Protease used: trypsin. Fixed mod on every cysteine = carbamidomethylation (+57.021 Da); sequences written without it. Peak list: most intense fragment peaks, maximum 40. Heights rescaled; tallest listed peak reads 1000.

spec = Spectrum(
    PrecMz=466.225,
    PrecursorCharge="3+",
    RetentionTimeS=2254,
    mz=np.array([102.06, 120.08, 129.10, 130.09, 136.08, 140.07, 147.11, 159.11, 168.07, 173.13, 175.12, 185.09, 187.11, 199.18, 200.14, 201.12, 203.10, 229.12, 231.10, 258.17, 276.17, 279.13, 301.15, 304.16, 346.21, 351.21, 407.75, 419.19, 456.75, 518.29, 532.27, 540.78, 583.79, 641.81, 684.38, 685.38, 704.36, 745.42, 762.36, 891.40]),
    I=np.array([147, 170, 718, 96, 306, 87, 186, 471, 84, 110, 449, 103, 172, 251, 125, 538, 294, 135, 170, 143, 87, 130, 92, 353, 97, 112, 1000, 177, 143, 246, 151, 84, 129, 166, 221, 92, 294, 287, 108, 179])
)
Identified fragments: y_1 +R = 175.12; y_2 +E = 304.16; y_3 +D = 419.19; y_4 +L = 532.27; y_6 +TE = 762.36; y_7 +E = 891.40; y_9^2 +FK = 583.79; b_2 +TE = 231.10; a_2 = 203.10; immonium E = 102.06; immonium F = 120.08
Ranked matches: {"TEFKETELDER": "99%"}
Chemical formula: C59H93N15O24; Monoisotopic mass: 1395.6518 Da; Bonds covered: 7 of 10; Stretches of unproven order: T1-E2, F3-K4, T6-E7